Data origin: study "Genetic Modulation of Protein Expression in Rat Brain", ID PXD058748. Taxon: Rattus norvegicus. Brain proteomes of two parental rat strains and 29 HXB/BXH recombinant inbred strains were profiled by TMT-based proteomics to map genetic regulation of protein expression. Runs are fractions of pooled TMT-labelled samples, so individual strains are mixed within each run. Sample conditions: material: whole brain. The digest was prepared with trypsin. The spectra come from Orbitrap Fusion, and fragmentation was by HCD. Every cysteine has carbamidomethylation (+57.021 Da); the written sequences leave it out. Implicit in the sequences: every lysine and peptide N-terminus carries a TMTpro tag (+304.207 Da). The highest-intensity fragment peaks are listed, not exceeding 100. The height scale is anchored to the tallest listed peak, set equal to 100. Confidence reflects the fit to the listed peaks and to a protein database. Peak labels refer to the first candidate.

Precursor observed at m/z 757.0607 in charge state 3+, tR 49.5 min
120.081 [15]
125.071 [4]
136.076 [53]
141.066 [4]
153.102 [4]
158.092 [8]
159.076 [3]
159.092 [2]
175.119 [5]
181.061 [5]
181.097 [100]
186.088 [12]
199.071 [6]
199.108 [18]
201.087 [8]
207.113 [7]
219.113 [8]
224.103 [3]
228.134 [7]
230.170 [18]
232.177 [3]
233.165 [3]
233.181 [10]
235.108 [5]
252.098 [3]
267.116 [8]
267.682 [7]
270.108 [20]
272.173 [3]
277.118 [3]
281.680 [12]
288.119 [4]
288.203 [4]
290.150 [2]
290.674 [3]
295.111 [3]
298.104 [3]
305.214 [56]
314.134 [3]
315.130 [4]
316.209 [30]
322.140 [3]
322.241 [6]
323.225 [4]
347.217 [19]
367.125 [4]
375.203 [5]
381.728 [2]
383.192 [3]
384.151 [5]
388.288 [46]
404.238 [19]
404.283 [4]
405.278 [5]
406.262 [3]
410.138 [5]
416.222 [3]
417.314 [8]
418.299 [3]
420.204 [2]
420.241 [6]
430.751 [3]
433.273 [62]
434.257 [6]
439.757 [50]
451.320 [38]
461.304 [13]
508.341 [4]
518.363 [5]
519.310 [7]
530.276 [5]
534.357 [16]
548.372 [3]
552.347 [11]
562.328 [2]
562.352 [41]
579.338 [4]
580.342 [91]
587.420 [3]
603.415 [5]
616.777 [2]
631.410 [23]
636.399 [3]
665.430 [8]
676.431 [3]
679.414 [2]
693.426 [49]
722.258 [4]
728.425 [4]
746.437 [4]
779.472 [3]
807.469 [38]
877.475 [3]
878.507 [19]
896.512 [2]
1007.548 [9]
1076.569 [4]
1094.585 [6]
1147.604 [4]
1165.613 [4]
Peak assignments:
ion	m/z
y1	451.320
y3	679.414
b1	433.273
b2	580.342
b3	693.426
b4	807.469
b5	878.507
b6	1007.548
b7	1094.585
b8	1165.613
y5-CH4SO	877.475
b2-H2O	562.328
b7-H2O	1076.569
b8-H2O	1147.604
a1	405.278
a2	552.347
a3	665.430
a4	779.472
internal-AES-H2O	270.108
internal-AES	288.119
internal-NAE	315.130
internal-SAY	322.140
internal-FLN	375.203
immonium F	120.081
immonium Y	136.076
cleaved tag	305.214
Putative IDs:
1. QFLNAESAYM[Oxidation]DPMK - likely
2. QFLNAESAYMDPM[Oxidation]K - unlikely
These differ only in where the modification sits.